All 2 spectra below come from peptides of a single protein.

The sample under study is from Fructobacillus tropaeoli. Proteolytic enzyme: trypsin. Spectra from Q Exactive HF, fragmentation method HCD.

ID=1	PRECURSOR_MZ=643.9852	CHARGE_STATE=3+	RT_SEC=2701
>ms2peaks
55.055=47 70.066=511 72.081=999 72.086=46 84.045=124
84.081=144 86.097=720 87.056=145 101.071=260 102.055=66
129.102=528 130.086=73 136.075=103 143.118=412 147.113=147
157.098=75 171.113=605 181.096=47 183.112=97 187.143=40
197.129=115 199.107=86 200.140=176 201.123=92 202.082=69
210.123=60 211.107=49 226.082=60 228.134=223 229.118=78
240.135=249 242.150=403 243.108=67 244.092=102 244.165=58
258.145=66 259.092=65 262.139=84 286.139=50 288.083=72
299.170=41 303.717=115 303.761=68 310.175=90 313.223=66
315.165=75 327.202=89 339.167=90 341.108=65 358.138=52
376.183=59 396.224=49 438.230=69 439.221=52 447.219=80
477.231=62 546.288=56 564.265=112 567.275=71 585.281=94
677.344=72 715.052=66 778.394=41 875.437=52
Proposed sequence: QVVEEINQDPTLSSQDK
ID confidence: almost certain
Peaks accounted for:
y_1 +K: 147.113
y_2 +D: 262.139
y_4 +SQ: 477.231
y_5 +S: 564.265
y_6 +L: 677.344
y_7 +T: 778.394
y_8 +P: 875.437
y_8++: 438.230
b_2 +QV: 228.134
b_3 +V: 327.202
b_5 +EE: 585.281
y_1-H2O: 129.102
y_1-NH3: 130.086
b_2-H2O: 210.123
b_2-NH3: 211.107
b_3-NH3: 310.175
b_4-NH3: 439.221
b_5-H2O: 567.275
a_1: 101.071
a_2: 200.140
internal-PT-H2O: 181.096
internal-LS-H2O: 183.112
internal-PT: 199.107
internal-LS: 201.123
internal-VE: 229.118
internal-NQ: 243.108
internal-QD: 244.092
internal-EE: 259.092
internal-NQD: 358.138
Imm-P: 70.066
Imm-V: 72.081
Imm-E-H2O: 84.045
Imm-K-NH3: 84.081
Imm-L/I: 86.097
Imm-N: 87.056
Imm-E: 102.055
Likely also present: VAAVGVEKPVAQAYVANDK (3+, m/z 643.69): b_2 171.113, b_3 242.150, y_3 376.183, y_4 447.219, y_5 546.288

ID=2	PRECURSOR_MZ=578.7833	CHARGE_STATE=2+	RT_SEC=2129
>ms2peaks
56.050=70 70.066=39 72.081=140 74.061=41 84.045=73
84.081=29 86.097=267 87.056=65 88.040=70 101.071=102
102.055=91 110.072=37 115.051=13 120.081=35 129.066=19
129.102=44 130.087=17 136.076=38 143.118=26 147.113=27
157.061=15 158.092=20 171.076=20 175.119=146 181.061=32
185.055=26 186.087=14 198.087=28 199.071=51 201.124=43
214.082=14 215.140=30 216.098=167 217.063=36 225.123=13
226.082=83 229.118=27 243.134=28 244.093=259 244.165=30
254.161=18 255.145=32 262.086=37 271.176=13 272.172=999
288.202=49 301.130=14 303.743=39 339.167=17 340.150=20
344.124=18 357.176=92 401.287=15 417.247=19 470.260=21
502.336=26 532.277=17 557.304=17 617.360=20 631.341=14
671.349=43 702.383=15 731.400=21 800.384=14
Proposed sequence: NELENAVDPR
ID confidence: almost certain
Peaks accounted for:
y_1 +R: 175.119
y_2 +P: 272.172
y_5 +AVD: 557.304
y_6 +N: 671.349
y_7 +E: 800.384
b_2 +NE: 244.093
b_3 +L: 357.176
y_1-NH3: 158.092
y_2-H2O: 254.161
y_2-NH3: 255.145
b_2-H2O: 226.082
b_3-H2O: 339.167
b_3-NH3: 340.150
a_1: 87.056
a_2: 216.098
internal-NA: 186.087
internal-EL-CO: 215.140
internal-EL-H2O: 225.123
internal-EL: 243.134
Imm-P: 70.066
Imm-V: 72.081
Imm-E-H2O: 84.045
Imm-L/I: 86.097
Imm-D: 88.040
Imm-E: 102.055

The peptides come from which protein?
Outer membrane porin OmpC/OmpF/PhoE (OmpC) (R53137_KAKDMLNK_00054, A0ABN9YHZ1).

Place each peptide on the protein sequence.
NELENAVDPR (309-318), QVVEEINQDPTLSSQDK (759-775).

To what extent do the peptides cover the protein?
2% of the sequence (27 out of 1186 residues).